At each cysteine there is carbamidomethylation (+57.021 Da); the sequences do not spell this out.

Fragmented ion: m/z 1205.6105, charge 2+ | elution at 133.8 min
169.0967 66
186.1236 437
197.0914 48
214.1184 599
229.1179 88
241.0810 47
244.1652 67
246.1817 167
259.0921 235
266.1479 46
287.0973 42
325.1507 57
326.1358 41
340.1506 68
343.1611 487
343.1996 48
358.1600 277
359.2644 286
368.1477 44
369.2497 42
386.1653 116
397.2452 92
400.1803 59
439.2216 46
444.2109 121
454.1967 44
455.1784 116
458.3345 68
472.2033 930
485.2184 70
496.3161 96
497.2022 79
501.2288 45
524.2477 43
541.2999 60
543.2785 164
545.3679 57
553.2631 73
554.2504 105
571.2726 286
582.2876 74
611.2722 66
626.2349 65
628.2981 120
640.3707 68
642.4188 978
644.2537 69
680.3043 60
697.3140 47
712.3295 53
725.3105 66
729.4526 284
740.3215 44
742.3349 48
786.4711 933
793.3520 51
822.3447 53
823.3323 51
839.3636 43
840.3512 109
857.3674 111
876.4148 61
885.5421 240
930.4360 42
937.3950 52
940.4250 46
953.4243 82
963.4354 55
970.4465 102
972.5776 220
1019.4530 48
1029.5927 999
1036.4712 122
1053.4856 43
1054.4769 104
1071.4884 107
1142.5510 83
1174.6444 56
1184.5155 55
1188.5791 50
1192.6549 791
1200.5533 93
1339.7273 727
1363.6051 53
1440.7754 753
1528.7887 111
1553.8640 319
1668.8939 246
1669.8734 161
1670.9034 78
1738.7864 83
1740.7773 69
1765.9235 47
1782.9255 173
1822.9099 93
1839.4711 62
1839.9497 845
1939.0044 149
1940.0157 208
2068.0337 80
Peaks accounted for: 1029.59 (y(11)); 642.42 (y(6)); 786.47 (y(8)); 472.20 (b(4)); 1839.95 (y(18)); 1192.65 (y(12)); 1440.78 (y(14)); 1339.73 (y(13)); 214.12 (b(2)); 343.16 (b(3)); 186.12 (a(2)); 1553.86 (y(15)); 359.26 (y(3)); 571.27 (b(5)); 729.45 (y(7)); 358.16 (VEE internal); 1668.89 (y(16)); 885.54 (y(9)); 259.09 (EE internal); 972.58 (y(10)); 1940.02 (y(19) 13C); 1782.93 (y(17)); 246.18 (y(2)); 543.28 (a(5)); 1939.00 (y(19)); 444.21 (a(4)); 628.30 (b(6)); 386.17 (VGND internal); 455.18 (b(4)-NH3); 857.37 (b(8)); 1071.49 (b(10)); 554.25 (b(5)-NH3); 1054.48 (b(10)-NH3); 970.45 (b(9)); 496.32 (PSVLV internal); 1822.91 (y(18)-NH3); 1200.55 (b(11)-H2O); 397.25 (PSVL internal); 229.12 (VE internal); 953.42 (b(9)-NH3); 553.26 (b(5)-H2O); 458.33 (y(4)); 340.15 (VEE-H2O internal); 725.31 (b(7)-NH3); 611.27 (b(6)-NH3); 400.18 (EVGN internal); 325.15 (b(3)-H2O); 545.37 (y(5)); 1174.64 (y(12)-H2O); 1363.61 (b(12)-H2O); 197.09 (b(2)-NH3); 742.33 (b(7)); 241.08 (EE-H2O internal); 454.20 (b(4)-H2O); 1053.49 (b(10)-H2O); 287.10 (GND internal); 326.14 (b(3)-NH3)
Match: NVEEVGNDLTFYGSVGSPSVLVK (0.99)
Elemental formula: C107H168N26O37
Calculated monoisotopic mass: 2409.2064 Da
Intensity explained: 84%
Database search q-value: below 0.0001
Source protein: Peptide maturation (pmbA, O67719)
Residues: 412-434
Order not fixed by the main ion series: N1-V2, V22-K23

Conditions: The sample analysed here came from Aquifex aeolicus. The sample: strain: VF5; material: cells; medium: SME mineral medium with thiosulfate under H2/CO2; time: late exponential phase; extract: total protein extract (5% SDS), S-Trap digestion. Digestion was done with trypsin. Mass spectrometer Q Exactive, fragmentation HCD.